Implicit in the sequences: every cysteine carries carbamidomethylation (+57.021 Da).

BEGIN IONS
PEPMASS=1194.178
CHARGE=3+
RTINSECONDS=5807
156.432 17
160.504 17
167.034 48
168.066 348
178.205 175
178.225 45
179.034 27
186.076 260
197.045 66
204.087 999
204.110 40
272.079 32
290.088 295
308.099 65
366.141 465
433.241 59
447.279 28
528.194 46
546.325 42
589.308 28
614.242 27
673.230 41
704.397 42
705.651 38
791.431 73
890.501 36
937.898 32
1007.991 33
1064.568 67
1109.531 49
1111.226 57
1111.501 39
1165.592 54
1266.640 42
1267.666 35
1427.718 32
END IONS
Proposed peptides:
#1 VIDFN(HexNAc3Hex4NeuGc1)CTTSSVSSALANTK picked at isotope +1 (90%)
Modified residues: an N-glycan of composition HexNAc3Hex4NeuGc1 on N5
Elemental formula: C143H235N27O76S
Bonds covered: 9 of 18
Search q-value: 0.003
Protein match: Histidine-rich glycoprotein (HRG, F6ZZL9)
Protein's organism: Macaca mulatta
Precursor neutral mass: 3579.512 Da (M+1 peak)
Stretches of unproven order: V1-N5, S13-A14, A16-K19
Ions assigned: 168.066 oxonium HexNAc-2H2O, 186.076 oxonium HexNAc-H2O, 204.087 oxonium HexNAc, 290.088 oxonium NeuGc-H2O, 308.099 oxonium NeuGc, 366.141 oxonium HexHexNAc, 433.241 y4, 528.194 oxonium Hex2HexNAc, 546.325 y5, 589.308 b5, 704.397 y7, 791.431 y8, 890.501 y9, 1007.991 Y0²⁺, 1064.568 y11, 1109.531 Y1²⁺, 1165.592 y12, 1266.640 y13

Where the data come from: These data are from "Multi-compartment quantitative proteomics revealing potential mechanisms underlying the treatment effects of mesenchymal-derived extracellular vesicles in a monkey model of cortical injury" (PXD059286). Species of origin: Macaca mulatta. Sample conditions: material: depleted plasma; health: cortical injury of primary motor cortex; time: 14 days after injury (before second infusion). Protease used: trypsin. Data were collected with HCD fragmentation on Orbitrap Fusion Lumos.